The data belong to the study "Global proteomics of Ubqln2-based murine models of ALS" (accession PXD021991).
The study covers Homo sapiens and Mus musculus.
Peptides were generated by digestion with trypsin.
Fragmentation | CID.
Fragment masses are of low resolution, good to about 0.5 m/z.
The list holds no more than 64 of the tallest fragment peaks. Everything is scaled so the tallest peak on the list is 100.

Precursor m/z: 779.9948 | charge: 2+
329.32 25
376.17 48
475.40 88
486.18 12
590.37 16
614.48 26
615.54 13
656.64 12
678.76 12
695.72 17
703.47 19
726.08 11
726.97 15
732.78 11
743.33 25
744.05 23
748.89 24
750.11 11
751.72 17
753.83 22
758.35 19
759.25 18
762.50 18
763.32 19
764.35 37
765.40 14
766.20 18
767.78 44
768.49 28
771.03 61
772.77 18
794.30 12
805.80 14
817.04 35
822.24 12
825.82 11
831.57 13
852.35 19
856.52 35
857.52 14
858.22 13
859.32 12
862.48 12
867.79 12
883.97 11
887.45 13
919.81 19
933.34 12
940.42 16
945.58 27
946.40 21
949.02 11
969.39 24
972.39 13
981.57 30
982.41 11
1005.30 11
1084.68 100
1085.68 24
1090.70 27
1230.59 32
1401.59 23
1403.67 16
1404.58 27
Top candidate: (+229.16)-VTALELLDVK(+229.16) (confidence 0.99)
PTMs: a TMT 6/10/11-plex tag on the N-terminus and a TMT 6/10/11-plex tag on K10 | Monoisotopic mass: 1557.9747 Da | Precursor mass error: +0.2 ppm | Bonds covered: 7 of 9 | Observed mass: 1557.975 Da | Order not fixed by the main ion series: T2-L4
Ions assigned: {"b1": 329.32, "y1": 376.17, "y2": 475.40, "y3": 590.37, "b4": 614.48, "b4 isotope": 615.54, "y4": 703.47, "b5": 743.33, "prec-H2O^2": 771.03, "b6": 856.52, "b6 isotope": 857.52, "y6": 945.58, "b8": 1084.68, "b8 isotope": 1085.68, "y9": 1230.59}